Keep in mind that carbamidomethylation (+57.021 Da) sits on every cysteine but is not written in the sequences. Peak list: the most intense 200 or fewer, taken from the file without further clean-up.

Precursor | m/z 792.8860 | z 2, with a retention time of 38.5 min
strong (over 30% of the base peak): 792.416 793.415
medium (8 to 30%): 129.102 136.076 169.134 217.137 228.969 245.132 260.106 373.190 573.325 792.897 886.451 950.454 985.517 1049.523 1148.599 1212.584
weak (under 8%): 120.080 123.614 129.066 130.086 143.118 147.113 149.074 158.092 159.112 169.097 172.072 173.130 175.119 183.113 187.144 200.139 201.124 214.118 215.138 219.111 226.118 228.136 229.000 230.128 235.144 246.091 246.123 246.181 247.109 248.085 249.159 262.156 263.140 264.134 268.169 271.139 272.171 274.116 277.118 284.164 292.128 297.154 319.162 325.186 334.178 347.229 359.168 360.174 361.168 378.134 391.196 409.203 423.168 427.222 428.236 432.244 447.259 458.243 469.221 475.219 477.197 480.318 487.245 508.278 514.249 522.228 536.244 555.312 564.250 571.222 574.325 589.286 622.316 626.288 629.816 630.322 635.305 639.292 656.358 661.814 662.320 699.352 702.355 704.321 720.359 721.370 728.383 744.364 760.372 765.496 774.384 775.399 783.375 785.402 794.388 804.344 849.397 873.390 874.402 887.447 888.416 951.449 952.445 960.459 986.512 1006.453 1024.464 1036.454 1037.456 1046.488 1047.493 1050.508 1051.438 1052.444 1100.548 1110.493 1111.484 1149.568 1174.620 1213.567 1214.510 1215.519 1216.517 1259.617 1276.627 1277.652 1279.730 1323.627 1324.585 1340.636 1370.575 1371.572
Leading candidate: IMQYVTEM(ox)PETVK, 99%
Theoretical neutral mass: 1583.7575 Da | Backbone bonds with an ion: 10 of 12 | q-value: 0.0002
Assignments: y1+ at 147.113 | y2+ at 246.181 | y3+ at 347.229 | y5+ at 573.325 | y6+ at 720.359 | y7+ at 849.397 | y8+ at 950.454 | y9+ at 1049.523 | y10+ at 1212.584 | y11+ at 1340.636 | b2+ at 245.132 | b3+ at 373.190 | y1-H2O+ at 129.102 | y1-NH3+ at 130.086 | y5-H2O+ at 555.312 | y6-CH4SO+ at 656.358 | y6-H2O+ at 702.355 | y7-CH4SO+ at 785.402 | y8-CH4SO+ at 886.451 | y9-CH4SO+ at 985.517 | y11-NH3+ at 1323.627 | y11-H2O++ at 661.814 | a2+ at 217.137 | int TEM(ox) at 378.134 | int QYV at 391.196 | int MQY at 423.168 | int PETV at 427.222 | Imm-Y at 136.076 | y5+ iso1 at 574.325 | y11-H2O++ iso1 at 662.320 | y8-CH4SO+ iso1 at 887.447 | y8+ iso1 at 951.449 | y8+ iso2 at 952.445 | y9-CH4SO+ iso1 at 986.512

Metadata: Recorded for this sample: organism: Metallosphaera javensis; material: whole cells; treatment: none (host monoculture). The protease here was trypsin. Spectra from Orbitrap Exploris 480, fragmentation method HCD.